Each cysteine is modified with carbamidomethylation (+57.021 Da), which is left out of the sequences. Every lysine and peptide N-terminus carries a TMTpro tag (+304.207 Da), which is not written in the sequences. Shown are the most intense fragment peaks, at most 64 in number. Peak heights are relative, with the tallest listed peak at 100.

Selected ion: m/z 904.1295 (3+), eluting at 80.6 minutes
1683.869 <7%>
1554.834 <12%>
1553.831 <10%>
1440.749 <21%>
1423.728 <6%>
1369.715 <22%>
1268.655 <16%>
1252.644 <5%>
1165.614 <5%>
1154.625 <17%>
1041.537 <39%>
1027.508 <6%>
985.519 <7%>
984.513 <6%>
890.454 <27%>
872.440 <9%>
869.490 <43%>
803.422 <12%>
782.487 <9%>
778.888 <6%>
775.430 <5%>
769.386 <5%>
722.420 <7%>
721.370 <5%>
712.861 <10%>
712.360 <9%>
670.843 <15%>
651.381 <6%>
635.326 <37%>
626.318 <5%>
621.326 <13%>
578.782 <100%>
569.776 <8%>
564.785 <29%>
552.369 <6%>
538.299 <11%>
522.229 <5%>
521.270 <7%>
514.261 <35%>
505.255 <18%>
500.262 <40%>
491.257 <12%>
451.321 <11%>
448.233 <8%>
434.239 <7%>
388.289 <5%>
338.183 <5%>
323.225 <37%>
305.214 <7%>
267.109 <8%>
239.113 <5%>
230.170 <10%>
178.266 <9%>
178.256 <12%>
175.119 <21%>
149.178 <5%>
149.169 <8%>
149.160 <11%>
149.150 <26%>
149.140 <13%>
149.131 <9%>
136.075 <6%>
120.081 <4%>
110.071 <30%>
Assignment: DQSPASHEIATNLGDFAISLYR as its M+1 isotope
Chance of being right: 90%
Competing matches: -
Mods: only the fixed ones
Molecular formula: C113[13C]7H186N30[15N]2O39
Calculated mass: 2708.3730 Da
Intensity explained: 68%
Observed mass: 2709.367 Da (M+1 peak)
Peaks accounted for:
1683.869 <7%> [n/a]
1554.834 <12%> [y14 M+1]
1553.831 <10%> [y14]
1440.749 <21%> [y13]
1423.728 <6%> [b11-H2O]
1369.715 <22%> [y12]
1268.655 <16%> [y11]
1252.644 <5%> [n/a]
1165.614 <5%> [n/a]
1154.625 <17%> [y10]
1041.537 <39%> [y9]
1027.508 <6%> [b7]
985.519 <7%> [y8 M+1]
984.513 <6%> [y8]
890.454 <27%> [b6]
872.440 <9%> [b6-H2O]
869.490 <43%> [y7]
803.422 <12%> [b5]
782.487 <9%> [n/a]
778.888 <6%> [n/a]
775.430 <5%> [a5]
769.386 <5%> [b12-H2O 2+]
722.420 <7%> [y6]
721.370 <5%> [b11 2+]
712.861 <10%> [b11-H2O 2+ M+1]
712.360 <9%> [b11-H2O 2+]
670.843 <15%> [b10 2+]
651.381 <6%> [y5]
635.326 <37%> [b3]
626.318 <5%> [b9-H2O 2+]
621.326 <13%> [n/a]
578.782 <100%> [b8 2+]
569.776 <8%> [b8-H2O 2+]
564.785 <29%> [n/a]
552.369 <6%> [n/a]
538.299 <11%> [y4]
522.229 <5%> [PASHE internal]
521.270 <7%> [y9 2+]
514.261 <35%> [b7 2+]
505.255 <18%> [b7-H2O 2+]
500.262 <40%> [n/a]
491.257 <12%> [n/a]
451.321 <11%> [n/a]
448.233 <8%> [n/a]
434.239 <7%> [y3-NH3]
388.289 <5%> [n/a]
338.183 <5%> [y2]
323.225 <37%> [n/a]
305.214 <7%> [whole tag]
267.109 <8%> [HE internal]
239.113 <5%> [HE-CO internal]
230.170 <10%> [n/a]
178.266 <9%> [n/a]
178.256 <12%> [n/a]
175.119 <21%> [y1]
149.178 <5%> [n/a]
149.169 <8%> [n/a]
149.160 <11%> [n/a]
149.150 <26%> [n/a]
149.140 <13%> [n/a]
149.131 <9%> [n/a]
136.075 <6%> [Imm-Y]
120.081 <4%> [Imm-F]
110.071 <30%> [Imm-H]

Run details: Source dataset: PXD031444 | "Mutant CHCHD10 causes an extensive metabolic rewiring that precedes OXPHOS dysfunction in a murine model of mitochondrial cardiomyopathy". organism=Mus musculus. Sample details: material: heart. Protease: trypsin. Instrument = Orbitrap Fusion Lumos; fragmentation = HCD.